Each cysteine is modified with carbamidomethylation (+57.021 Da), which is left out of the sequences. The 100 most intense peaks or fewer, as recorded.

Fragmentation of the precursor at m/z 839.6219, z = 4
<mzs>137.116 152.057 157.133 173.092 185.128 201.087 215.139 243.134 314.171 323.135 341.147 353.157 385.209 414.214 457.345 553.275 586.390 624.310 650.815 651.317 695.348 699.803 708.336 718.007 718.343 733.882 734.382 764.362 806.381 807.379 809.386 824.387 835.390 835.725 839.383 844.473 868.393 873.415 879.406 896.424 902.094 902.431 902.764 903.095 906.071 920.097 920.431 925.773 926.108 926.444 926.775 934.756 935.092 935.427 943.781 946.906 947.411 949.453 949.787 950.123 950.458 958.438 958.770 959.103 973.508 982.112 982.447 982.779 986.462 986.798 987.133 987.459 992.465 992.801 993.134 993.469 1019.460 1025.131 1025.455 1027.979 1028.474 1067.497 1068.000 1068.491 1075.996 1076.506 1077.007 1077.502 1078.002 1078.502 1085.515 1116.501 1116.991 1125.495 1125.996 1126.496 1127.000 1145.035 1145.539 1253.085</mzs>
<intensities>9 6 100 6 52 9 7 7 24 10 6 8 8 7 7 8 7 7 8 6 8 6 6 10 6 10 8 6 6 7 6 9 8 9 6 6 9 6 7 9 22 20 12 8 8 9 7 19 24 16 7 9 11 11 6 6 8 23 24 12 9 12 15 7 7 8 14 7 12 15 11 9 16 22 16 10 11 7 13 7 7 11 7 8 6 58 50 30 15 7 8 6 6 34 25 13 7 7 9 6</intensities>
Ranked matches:
  ALEAASLSQHPPSLCIS[+79.9663]DS[+79.9663]EEEEEER[+10.0083]K[+8.0142]K[+8.0142], probability 45%
  ALEAASLSQHPPS[+79.9663]LCISDS[+79.9663]EEEEEER[+10.0083]K[+8.0142]K[+8.0142], probability 40%
  ALEAAS[+79.9663]LSQHPPSLCISDS[+79.9663]EEEEEER[+10.0083]K[+8.0142]K[+8.0142], probability 5%
  ALEAASLS[+79.9663]QHPPSLCISDS[+79.9663]EEEEEER[+10.0083]K[+8.0142]K[+8.0142], probability 5%
Protein's organism: Homo sapiens
Annotation under the best match: y1-H2O at 137.116, a2 at 157.133, b2 at 185.128, b3 at 314.171, int. SQH at 353.157, b4 at 385.209, y3 at 457.345, y4 at 586.390, y10-H3PO4(2+) at 650.815, y10-H3PO4(2+) isotope at 651.317, y10(2+) at 699.803, y6 at 844.473, y7 at 973.508, y18-H3PO4(2+) at 1125.495, y18-H3PO4(2+) isotope at 1125.996, y18-H3PO4(2+) 2nd isotope at 1126.496, y18-H3PO4(2+) 3rd isotope at 1127.000

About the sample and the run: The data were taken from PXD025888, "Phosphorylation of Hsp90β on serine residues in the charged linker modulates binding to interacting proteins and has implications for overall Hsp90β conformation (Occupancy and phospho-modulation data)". The sample material stems from Homo sapiens. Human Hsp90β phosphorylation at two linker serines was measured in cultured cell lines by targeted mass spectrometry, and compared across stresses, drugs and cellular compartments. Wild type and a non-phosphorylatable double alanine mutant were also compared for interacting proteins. Analysis was carried out on Orbitrap Fusion.